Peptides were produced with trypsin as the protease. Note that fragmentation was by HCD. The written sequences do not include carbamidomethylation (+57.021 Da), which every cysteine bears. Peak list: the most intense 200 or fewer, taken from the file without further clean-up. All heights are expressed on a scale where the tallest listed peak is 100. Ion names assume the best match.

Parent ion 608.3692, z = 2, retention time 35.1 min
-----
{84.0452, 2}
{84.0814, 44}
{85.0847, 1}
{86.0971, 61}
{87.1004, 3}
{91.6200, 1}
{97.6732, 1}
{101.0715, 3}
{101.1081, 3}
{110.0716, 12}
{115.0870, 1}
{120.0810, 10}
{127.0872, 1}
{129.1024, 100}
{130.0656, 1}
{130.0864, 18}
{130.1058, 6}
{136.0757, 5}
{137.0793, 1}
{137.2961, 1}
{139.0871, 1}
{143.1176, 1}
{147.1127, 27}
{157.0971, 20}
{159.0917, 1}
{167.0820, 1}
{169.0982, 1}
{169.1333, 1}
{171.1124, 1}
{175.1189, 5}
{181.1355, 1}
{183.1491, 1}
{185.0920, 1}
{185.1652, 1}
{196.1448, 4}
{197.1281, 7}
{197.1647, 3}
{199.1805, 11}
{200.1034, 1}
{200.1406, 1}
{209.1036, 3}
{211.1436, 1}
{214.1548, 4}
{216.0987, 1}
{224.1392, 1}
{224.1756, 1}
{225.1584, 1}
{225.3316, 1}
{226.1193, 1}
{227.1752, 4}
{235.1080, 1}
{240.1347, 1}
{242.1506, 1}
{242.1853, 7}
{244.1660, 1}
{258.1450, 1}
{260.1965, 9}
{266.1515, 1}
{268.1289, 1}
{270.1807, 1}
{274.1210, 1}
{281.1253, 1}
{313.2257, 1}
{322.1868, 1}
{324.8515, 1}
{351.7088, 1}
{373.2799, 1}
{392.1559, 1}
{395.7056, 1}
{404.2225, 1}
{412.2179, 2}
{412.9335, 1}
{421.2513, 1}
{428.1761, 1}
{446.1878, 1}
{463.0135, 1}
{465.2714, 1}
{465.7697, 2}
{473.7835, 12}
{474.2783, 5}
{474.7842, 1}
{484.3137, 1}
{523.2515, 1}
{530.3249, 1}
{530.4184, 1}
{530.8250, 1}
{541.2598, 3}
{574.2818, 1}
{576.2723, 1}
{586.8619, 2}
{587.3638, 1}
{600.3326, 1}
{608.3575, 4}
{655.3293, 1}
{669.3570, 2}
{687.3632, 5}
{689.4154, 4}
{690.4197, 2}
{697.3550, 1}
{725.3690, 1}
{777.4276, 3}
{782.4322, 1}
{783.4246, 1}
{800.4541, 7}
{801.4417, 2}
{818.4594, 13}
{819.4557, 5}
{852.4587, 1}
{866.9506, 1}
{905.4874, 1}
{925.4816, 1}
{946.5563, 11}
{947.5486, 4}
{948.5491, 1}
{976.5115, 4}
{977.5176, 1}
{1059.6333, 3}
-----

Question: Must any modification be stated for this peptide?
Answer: Yes. What should be reported: carbamylation on the N-terminus.

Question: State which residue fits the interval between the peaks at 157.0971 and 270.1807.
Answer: For a gap of 113.0836, the match is leucine or isoleucine (L/I), with residue mass 113.0841.

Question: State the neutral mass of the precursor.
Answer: M = (m/z − 1.00728) × 2 = 1214.724 Da.

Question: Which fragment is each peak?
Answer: a1 129.1024 | immonium L/I 86.0971 | immonium K-17 84.0814 | y1 147.1127 | b1 157.0971 | y1-17 130.0864 | y7 818.4594 | y8^2+ 473.7835 | int LL-28 199.1805 | y8 946.5563 | y2 260.1965 | y7-18 800.4541 | a2 242.1853 | a1 iso1 130.1058 | y7 iso1 819.4557 | int LL 227.1752 | y6 689.4154 | y9 1059.6333 | immonium L/I iso1 87.1004 | immonium K 101.1081 | y7-17 801.4417 | immonium E-18 84.0452 | y8-17^2+ iso1 465.7697 | y6 iso1 690.4197 | y9^2+ iso1 530.8250 | int ENTT 446.1878 | y3 373.2799 | y9^2+ 530.3249 | y8-17^2+ 465.2714 | b2 270.1807 | int NT 216.0987 | int KE-18 240.1347 | int KE 258.1450 | immonium K-17 iso1 85.0847

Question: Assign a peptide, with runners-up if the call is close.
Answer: (+43.01)-LLKENTTLLK
ID confidence: very strong, 99%

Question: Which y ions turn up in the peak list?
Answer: y1, y2, y3, y6, y7, y8 and y9.

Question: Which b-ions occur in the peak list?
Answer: b1 and b2.